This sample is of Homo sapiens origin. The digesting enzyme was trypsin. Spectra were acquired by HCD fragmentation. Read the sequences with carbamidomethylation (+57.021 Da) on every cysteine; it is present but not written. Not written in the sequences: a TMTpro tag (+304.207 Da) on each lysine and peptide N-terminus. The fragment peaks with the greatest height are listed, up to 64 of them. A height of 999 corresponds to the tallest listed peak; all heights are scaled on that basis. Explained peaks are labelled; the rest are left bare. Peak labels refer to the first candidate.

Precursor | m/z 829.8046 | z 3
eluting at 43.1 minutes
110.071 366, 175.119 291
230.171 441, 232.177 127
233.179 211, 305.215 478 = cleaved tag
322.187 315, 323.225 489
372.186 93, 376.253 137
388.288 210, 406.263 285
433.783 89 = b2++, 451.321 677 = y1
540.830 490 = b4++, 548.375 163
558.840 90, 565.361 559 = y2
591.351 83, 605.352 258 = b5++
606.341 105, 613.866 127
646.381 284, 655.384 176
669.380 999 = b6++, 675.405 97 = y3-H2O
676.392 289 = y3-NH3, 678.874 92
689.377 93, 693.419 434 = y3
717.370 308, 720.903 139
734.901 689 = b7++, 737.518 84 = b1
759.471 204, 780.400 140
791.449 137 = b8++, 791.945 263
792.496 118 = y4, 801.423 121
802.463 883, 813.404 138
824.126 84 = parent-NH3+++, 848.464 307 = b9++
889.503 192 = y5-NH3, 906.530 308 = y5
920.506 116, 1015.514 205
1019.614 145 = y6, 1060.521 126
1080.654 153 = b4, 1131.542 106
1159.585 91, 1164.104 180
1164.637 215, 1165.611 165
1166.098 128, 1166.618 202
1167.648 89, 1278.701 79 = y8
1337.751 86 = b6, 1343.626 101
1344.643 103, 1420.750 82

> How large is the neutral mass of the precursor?
Take the m/z, subtract 1.00728, multiply what remains by 3, and you get 2486.392 Da.

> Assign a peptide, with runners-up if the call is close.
{"KEVDEQMLNVQNK": "99%"}

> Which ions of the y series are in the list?
y1, y2, y3, y4, y5, y6 and y8.